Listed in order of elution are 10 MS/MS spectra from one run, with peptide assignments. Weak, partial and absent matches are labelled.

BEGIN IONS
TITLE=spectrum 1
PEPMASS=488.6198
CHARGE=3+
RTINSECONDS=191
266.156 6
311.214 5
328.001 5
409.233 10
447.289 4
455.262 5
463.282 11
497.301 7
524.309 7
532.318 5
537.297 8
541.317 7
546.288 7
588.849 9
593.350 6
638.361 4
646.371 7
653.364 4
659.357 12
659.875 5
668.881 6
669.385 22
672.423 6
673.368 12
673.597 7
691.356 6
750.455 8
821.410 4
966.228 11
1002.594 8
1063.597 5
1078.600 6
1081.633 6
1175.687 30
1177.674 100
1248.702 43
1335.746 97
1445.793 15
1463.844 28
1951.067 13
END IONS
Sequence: none found

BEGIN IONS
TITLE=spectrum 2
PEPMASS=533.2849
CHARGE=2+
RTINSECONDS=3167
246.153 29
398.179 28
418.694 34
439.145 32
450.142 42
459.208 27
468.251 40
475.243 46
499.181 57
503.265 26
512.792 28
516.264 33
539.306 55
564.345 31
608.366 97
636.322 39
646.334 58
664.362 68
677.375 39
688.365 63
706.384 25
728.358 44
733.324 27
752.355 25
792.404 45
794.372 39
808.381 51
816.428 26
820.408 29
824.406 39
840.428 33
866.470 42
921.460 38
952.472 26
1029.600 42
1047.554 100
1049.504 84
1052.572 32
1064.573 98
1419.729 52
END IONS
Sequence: IVLQIDNAR plus an aluminium ion in place of three protons (+23.958 Da), site not determined [0.40]
What each peak is:
y2	246.15
y7-NH3++	418.69
y4	499.18
b7	820.41
y8	952.47

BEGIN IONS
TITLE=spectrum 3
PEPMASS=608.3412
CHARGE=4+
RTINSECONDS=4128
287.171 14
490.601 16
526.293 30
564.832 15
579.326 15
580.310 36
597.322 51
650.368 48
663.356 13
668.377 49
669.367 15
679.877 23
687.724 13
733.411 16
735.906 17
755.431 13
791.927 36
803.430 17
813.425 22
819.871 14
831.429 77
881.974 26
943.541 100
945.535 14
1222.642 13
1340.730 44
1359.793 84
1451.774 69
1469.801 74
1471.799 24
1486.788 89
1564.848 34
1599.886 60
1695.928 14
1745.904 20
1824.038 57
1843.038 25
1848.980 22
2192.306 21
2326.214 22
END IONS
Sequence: [+27.9949]-QQIKAAYLQETGKPLDETLKK [0.30]; alternatively QQIK[+27.9949]AAYLQETGKPLDETLKK [0.10]
What each peak is (first sequence):
internal TGK	287.17
b4	526.29
y10++	564.83
b5-H2O	579.33
b5-NH3	580.31
b5	597.32
b6-H2O	650.37
b6	668.38
y12++	679.88
y6	733.41
y14-NH3++	791.93
b7-H2O	813.43
b7	831.43
y15++	881.97
y8	943.54
y12-H2O	1340.73
b13-H2O	1469.80
y13	1486.79
y14	1599.89
y15-NH3	1745.90

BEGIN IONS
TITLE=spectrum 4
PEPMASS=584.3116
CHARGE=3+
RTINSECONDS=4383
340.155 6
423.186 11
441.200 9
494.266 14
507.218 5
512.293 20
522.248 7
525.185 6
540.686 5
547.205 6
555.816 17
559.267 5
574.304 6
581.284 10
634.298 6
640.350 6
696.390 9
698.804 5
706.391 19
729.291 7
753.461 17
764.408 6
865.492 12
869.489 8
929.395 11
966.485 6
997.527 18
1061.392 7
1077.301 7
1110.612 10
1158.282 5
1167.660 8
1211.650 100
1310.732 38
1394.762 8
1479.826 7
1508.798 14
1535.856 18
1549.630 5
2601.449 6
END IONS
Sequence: ELD[-18.0106]TVTLEDIKEHVK [0.55]; alternatively E[-18.0106]LDTVTLEDIKEHVK [0.30]
What each peak is (first sequence):
b3	340.16
b4-H2O	423.19
b4	441.20
y4-H2O	494.27
b5-H2O	522.25
y9++	555.82
y12++	706.39
y6	753.46
y8	997.53
y9	1110.61
y10	1211.65
y11	1310.73
y12-NH3	1394.76
y13	1508.80

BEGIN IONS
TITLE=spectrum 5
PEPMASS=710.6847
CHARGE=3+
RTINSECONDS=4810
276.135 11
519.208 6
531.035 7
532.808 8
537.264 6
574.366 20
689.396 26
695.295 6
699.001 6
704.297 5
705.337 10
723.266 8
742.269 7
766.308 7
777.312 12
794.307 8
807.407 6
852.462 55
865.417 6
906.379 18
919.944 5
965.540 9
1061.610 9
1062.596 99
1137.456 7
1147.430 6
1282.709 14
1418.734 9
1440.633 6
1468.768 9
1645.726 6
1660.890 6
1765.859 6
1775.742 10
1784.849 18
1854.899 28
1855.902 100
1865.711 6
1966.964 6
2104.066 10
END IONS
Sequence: FQAGNGSWGYPIYN[+0.9840]GTLKR [0.45]
What each peak is:
b2	276.14
y5	574.37
y6	689.40
y7	852.46
y8	965.54
y9	1062.60
y12	1468.77
y16-H2O	1765.86
y17	1854.90

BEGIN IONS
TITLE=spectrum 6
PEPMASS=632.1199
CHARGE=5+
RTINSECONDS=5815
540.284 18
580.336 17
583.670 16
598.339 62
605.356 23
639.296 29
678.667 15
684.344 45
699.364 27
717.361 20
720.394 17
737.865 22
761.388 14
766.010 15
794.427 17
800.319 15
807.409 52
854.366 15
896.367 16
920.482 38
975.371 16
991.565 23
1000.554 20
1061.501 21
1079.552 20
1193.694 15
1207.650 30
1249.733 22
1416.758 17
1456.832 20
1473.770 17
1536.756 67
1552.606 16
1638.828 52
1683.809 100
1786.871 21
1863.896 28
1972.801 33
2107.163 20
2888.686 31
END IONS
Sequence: KVADALTNAVAH[+15.9949]VDDM[+15.9949]PNALSALSDLHAHK [0.30]
What each peak is:
b6-H2O	580.34
y5	605.36
y7	807.41
y8	920.48
b12	1207.65
y14	1473.77
b15	1536.76
b16	1683.81
y17-CH4SO	1786.87

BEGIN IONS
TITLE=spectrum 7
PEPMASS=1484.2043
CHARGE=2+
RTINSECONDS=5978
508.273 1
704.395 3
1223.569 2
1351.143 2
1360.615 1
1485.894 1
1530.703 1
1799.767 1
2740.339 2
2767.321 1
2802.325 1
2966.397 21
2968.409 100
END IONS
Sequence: LSQTSNVDKEEEAVTIEM[+15.9949]NEPVQLTF [0.90]
Molecular formula: C126H203N31O49S; Explained intensity: 10%
What each peak is:
y4	508.27
y6	704.40
y10	1223.57
b24++	1351.14
b12	1360.62
b14	1530.70
y24	2767.32
b25	2802.33

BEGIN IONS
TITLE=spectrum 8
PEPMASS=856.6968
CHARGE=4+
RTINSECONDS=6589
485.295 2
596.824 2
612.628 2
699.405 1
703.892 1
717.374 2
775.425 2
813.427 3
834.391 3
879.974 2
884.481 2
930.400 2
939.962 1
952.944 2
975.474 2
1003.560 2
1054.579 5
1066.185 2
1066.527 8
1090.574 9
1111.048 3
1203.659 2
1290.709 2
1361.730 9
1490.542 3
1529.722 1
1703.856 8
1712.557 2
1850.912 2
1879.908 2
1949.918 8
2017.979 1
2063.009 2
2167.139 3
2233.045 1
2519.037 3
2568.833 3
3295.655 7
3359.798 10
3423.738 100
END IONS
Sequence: unknown

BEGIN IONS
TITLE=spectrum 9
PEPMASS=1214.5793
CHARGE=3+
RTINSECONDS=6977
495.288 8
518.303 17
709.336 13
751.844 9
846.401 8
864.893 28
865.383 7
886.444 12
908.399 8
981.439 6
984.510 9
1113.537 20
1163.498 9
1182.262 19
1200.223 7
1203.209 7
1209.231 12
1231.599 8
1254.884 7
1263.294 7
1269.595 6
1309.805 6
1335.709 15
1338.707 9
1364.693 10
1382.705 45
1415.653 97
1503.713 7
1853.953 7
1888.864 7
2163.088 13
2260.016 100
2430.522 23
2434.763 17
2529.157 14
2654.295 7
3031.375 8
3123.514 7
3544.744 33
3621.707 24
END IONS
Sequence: QVVSVVQDEEVGLPFEASPESPPPAS[+79.9663]PDGVTEIR [0.55]
What each peak is:
b5-H2O	495.29
y4	518.30
y14++	751.84
y16++	864.89
y17++	908.40
b9	984.51
b10	1113.54
b13-H2O	1364.69
b13	1382.71
y13	1415.65
y21	2260.02
y24	2529.16

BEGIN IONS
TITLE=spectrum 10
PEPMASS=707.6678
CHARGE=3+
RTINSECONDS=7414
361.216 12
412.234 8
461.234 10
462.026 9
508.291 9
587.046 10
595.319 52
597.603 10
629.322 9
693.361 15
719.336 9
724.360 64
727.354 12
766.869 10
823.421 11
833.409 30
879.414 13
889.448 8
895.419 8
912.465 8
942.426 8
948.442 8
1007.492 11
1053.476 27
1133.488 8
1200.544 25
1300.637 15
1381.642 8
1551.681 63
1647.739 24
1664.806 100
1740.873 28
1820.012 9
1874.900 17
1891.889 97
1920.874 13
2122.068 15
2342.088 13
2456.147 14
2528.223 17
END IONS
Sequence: EVDILN[+0.9840]HVFDDVESFVSR [0.70]
What each peak is:
y3	361.22
b8++	461.23
y4	508.29
y5	595.32
y6	724.36
y7	823.42
y15++	889.45
y9	1053.48
y10	1200.54
y13	1551.68
y14-NH3	1647.74
y14	1664.81
y16-H2O	1874.90

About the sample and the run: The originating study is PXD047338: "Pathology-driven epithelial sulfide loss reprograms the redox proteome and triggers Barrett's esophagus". The analysed material came from Homo sapiens. Sample details: material: esophageal biopsy. Digest: trypsin. Mass spectrometer used: timsTOF Pro 2.